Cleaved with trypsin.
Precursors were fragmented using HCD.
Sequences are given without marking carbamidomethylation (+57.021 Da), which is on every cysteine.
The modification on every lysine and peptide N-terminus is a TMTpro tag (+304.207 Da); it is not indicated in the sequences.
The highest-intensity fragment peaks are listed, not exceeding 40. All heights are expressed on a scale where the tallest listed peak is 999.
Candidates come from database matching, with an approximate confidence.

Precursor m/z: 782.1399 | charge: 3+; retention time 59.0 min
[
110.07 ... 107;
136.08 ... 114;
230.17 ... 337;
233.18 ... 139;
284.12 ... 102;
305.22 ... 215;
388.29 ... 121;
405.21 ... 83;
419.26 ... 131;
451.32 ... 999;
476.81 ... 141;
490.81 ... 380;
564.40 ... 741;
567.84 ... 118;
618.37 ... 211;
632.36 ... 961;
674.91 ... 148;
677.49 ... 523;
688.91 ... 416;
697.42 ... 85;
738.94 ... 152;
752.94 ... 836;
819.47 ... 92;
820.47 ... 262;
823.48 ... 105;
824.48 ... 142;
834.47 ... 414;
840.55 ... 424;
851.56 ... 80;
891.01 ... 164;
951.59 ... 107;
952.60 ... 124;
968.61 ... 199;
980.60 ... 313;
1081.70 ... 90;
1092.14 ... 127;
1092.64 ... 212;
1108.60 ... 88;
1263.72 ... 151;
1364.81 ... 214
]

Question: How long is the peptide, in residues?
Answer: Residues: 12.

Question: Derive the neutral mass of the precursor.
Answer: In daltons, 2343.398, from (m/z − 1.00728) × 3.

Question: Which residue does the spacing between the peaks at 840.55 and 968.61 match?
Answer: Observed difference: 128.06. Matching residue: glutamine (Q). Residue mass: 128.06.

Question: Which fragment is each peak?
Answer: 451.32 y1, 632.36 b6(2+), 752.94 b8(2+), 564.40 y2, 677.49 y3, 840.55 y4, 688.91 b7(2+), 834.47 b9(2+), 490.81 b3(2+), 980.60 b3, 305.22 tag ion, 1364.81 y9, 968.61 y5, 891.01 b10(2+), 1263.72 b6, 419.26 b1, 952.60 a3, 567.84 b5(2+), 136.08 Y immonium, 951.59 y5-17, 284.12 internal EPG, 1081.70 y6, 405.21 internal IQY, 851.56 b2

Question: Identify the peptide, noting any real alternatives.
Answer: NKEPGEIQYLIK
Match probability: 99%

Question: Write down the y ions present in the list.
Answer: y1, y2, y3, y4, y5, y6 and y9.

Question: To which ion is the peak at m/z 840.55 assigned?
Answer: The signal at m/z 840.55 is annotated y4: the last 4 residues (YLIK), charge 1+.